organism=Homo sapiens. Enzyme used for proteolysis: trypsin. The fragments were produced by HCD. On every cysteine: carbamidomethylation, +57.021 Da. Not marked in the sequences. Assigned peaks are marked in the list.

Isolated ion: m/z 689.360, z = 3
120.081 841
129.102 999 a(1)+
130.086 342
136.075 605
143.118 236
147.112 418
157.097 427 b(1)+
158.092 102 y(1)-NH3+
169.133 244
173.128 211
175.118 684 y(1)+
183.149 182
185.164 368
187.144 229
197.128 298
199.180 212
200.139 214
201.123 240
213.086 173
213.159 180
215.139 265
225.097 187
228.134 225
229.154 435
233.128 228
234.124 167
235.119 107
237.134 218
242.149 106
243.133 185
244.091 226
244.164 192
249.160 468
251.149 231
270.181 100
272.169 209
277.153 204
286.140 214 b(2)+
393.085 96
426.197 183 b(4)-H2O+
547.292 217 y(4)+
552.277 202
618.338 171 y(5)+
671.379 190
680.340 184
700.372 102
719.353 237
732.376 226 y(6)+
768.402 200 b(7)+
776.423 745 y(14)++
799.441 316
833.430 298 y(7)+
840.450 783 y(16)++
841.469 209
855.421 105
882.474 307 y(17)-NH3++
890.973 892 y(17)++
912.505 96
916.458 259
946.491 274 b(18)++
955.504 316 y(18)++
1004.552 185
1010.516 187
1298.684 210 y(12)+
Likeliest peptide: (carb)-LETGAPRPPATVTNAVSWR - 0.99
Modifications: carbamylation on the N-terminus; Calculated mass: 2065.0705 Da; Bond coverage: 10 of 18; From protein: AP-1 complex subunit mu-1 (AP1M1, Q9BXS5); Taxon: Homo sapiens; Order taken from the database: G4-A5, P6-R7, P8-V12, V16-W18